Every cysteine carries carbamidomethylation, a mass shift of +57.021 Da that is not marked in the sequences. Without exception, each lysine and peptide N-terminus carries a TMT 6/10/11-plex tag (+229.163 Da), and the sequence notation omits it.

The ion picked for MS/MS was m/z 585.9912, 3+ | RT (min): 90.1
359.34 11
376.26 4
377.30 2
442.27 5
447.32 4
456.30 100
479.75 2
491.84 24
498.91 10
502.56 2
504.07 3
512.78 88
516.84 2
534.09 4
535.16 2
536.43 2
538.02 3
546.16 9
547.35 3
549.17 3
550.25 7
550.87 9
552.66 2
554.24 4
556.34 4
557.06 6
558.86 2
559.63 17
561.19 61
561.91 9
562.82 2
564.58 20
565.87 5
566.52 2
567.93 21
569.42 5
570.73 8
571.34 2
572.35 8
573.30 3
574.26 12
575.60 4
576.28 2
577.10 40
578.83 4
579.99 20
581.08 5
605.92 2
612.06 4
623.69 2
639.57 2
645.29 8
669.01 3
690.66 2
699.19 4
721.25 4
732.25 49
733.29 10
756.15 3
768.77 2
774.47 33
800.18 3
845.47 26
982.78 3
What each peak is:
359.34 y_3
732.25 y_6
845.47 y_7
491.84 y_8^2+
556.34 y_9^2+
605.92 y_10^2+
546.16 b_3
645.29 b_4
774.47 b_5
456.30 b_6^2+
512.78 b_7^2+
579.99 p-H2O^3+
547.35 b_3 isotope
733.29 y_6 isotope
Rank 1: TTNVEHLFPELAR, probability 0.99
Mods: only the fixed ones; Elemental formula: C76[13C]4H127N20[15N]O23; Precursor mass error: -0.0 ppm; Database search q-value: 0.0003; From protein: Glycerophosphodiester phosphodiesterase domain-containing protein 5 (Gdpd5, Q640M6); Residues: 282-294; Taxon: Mus musculus; Measured neutral mass: 1754.952 Da

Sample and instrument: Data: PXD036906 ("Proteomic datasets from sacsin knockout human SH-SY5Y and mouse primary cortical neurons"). Taxonomy: Mus musculus. Cleavage enzyme: trypsin. The fragments were produced by CID. Fragment tolerance: 0.5 m/z.